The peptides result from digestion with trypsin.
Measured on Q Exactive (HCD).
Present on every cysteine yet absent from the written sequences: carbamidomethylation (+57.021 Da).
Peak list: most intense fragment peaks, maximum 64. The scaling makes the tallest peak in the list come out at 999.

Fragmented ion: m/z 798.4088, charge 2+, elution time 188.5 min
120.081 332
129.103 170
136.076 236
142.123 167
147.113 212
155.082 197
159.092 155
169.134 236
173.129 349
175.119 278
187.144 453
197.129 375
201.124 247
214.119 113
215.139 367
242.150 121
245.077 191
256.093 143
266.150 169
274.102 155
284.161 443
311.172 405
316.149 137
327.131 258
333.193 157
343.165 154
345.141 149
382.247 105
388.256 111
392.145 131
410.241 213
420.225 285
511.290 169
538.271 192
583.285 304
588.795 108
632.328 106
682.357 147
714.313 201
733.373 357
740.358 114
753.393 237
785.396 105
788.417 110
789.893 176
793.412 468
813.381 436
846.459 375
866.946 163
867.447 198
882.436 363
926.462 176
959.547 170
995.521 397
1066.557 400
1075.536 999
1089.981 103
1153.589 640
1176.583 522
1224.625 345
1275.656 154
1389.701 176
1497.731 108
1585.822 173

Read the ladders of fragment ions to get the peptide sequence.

With m/z 798.4088 and charge 2+, the precursor has a neutral mass of 1594.803 Da.

The y series is read from the C-terminus and starts from water plus a proton (19.018):
y1 147.113: +128.095 = K
y2 333.193: +186.080 = W
y3 420.225: +87.032 = S
y4 583.285: +163.060 = Y
y5 682.357: +99.072 = V
y6 753.393: +71.036 = A
y7 882.436: +129.043 = E
y8 995.521: +113.085 = L/I
y9 1066.557: +71.036 = A
y10 1153.589: +87.032 = S
y11 1224.625: +71.036 = A
Remainder from the last y ion to MH+: 371.19 = residues left unassigned

b series read N-terminus first; origin at a proton (1.007):
b2 214.119: +213.112 = a mass that would fit G + R, or N + V
b 1176.583: +962.464 = residues left unassigned
Spacing between the final b ion and MH+ minus water: 401.22 = residues left unassigned

The complement of y 1224.625 lies 158.07 from b 214.119: a mass that would fit A + S, or G + T

So far the sequence reads [213.112 Da][158.07 Da]ASALEAVYSWK, with masses in place of the unread parts. Mass does not tell L from I, so L stands for either.

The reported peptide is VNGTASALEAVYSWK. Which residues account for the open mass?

Gap 213.112 -> VN (213.111)
Gap 158.07 -> GT (158.069)
Peptide mass: 1594.799 Da (calculated).

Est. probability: 0.99
Annotation:
147.113: y1
333.193: y2
420.225: y3
583.285: y4
682.357: y5
753.393: y6
882.436: y7
995.521: y8
1066.557: y9
1153.589: y10
1224.625: y11
214.119: b2
1176.583: b12
129.103: y1-18
740.358: y14-17^2
789.893: parent-17^2
136.076: imm(Y)
159.092: imm(W)